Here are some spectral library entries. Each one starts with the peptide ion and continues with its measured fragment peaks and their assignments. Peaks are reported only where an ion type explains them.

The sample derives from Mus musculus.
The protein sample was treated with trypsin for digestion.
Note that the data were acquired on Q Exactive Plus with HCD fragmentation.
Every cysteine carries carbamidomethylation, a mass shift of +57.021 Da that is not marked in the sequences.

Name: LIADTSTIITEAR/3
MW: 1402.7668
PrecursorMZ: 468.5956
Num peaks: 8
102.06 15 imm(E)
175.12 50 y1
199.18 62 a2
227.17 29 b2
246.15 39 y2
375.20 27 y3
476.25 100 y4
589.33 86 y5
Confidence: secure, 99%

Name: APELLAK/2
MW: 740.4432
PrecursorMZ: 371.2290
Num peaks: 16
70.07 100 imm(P)
84.04 10 imm(E-H2O)
84.08 46 imm(K-NH3)
86.10 79 imm(L/I)
129.10 80 y1-H2O
130.09 27 y1-NH3
141.10 25 a2
147.11 37 y1
169.10 11 b2
218.15 22 y2
331.23 11 y3
335.71 59 y6^2+
340.19 20 PEL internal
444.32 22 y4
573.36 28 y5
670.41 14 y6
Confidence: secure, 99%